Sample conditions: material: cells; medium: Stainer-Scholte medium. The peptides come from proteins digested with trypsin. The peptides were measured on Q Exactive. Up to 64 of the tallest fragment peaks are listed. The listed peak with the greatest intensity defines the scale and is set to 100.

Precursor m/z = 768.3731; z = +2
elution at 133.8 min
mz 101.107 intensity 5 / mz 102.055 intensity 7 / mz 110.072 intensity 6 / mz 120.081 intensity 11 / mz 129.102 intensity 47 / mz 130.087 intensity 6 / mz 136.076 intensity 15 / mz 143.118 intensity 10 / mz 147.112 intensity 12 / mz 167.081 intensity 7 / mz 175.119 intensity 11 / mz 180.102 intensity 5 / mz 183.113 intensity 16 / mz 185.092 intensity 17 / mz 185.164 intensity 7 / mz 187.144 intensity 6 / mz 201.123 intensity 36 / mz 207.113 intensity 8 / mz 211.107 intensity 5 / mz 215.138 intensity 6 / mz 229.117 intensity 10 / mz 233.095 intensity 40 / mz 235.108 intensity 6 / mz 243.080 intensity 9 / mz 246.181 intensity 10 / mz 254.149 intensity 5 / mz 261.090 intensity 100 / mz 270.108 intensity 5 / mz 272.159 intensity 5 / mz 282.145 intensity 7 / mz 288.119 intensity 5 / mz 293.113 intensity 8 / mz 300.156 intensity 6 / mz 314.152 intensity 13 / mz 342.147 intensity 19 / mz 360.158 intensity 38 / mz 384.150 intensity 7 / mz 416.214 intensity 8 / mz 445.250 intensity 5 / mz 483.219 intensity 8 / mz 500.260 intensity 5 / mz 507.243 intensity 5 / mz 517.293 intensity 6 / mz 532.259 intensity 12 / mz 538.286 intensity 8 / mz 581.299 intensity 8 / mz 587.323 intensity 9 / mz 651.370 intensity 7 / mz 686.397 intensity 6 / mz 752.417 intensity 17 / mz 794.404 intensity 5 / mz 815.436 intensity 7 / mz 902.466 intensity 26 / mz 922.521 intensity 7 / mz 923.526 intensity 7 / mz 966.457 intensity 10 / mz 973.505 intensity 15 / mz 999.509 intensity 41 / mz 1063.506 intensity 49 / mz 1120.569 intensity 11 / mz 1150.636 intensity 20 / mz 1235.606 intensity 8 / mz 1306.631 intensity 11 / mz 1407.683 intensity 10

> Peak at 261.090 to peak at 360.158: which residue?
gap=99.068; residue=valine (V); residue mass=99.068

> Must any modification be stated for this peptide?
Yes. Present: oxidation on M11.

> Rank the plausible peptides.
{"EMVLPGDNVSM[+15.9949]TVK": "confident"}

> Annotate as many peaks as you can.
101.11 imm K, 102.06 a1, 129.10 y1-H2O, 130.09 y1-NH3, 147.11 y1, 233.10 a2, 243.08 b2-H2O, 246.18 y2, 261.09 b2, 270.11 int(PGD), 342.15 b3-H2O, 360.16 b3, 384.15 int(PGDN), 483.22 int(PGDNV), 500.26 y10-CH4SO(2+), 517.29 y5-CH4SO, 532.26 y10(2+), 581.30 y5, 794.40 y7, 966.46 y9, 999.51 y10-CH4SO, 1063.51 y10
Another precursor seems to contribute: KTADFASEVAAAAAGR [z=2] - 175.12 y1, 416.21 b4, 445.25 y5, 587.32 y7, 686.40 y8, 815.44 y9, 902.47 y10, 973.51 y11, 1120.57 y12, 1235.61 y13, 1306.63 y14, 1407.68 y15